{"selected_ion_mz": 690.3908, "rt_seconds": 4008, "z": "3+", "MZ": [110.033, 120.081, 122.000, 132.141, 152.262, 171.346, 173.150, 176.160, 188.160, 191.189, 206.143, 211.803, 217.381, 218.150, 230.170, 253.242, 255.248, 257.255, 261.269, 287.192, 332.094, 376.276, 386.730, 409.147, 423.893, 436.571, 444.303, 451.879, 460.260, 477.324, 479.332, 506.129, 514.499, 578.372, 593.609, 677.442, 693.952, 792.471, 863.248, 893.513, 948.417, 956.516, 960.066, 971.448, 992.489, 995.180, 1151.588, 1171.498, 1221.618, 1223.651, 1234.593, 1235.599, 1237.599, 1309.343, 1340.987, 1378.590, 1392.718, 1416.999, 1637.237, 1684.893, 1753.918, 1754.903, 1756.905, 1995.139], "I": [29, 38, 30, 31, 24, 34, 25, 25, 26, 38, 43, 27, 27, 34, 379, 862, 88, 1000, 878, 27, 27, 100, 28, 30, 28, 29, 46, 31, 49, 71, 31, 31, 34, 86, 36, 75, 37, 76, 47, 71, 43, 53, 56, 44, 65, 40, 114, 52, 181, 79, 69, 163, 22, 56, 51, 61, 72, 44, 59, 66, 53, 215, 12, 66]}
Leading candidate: [+229.1629]-TETK[+229.1629]EETDVTTK[+229.1629] (prob. 0.90)
Modifications: a TMT 6/10/11-plex tag on the N-terminus, a TMT 6/10/11-plex tag on K4 and a TMT 6/10/11-plex tag on K12 | Elemental formula: C80[13C]12H156N17[15N]3O32 | Calculated mass: 2068.1508 Da | Bond coverage: 8 of 11 | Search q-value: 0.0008 | Source protein: NACHT domain-containing protein (MGAL_10B076997, A0A8B6C7Y2) | Taxon: Mytilus galloprovincialis | Measured neutral mass: 2068.151 Da | Stretches of unproven order: T1-E2, T3-K4
Ions assigned: cleaved tag (230.170); y8 (1151.588); y1 (376.276); y3 (578.372); y5 (792.471); y4 (677.442); b8 (1392.718); y2 (477.324); y6 (893.513); b2 (460.260)

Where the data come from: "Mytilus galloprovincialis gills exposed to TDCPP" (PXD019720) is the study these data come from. Taxonomy: Mytilus galloprovincialis. Recorded for this sample: run type: fraction series; material: gills; mixed conditions: control, solvent control (acetone) and TDCPP 10 µg/L at 7 and 28 days; extract: high pH reversed-phase peptide fraction; fraction: fraction 3. Enzyme used for proteolysis: trypsin. Tandem mass spectra were obtained on LTQ Orbitrap Elite.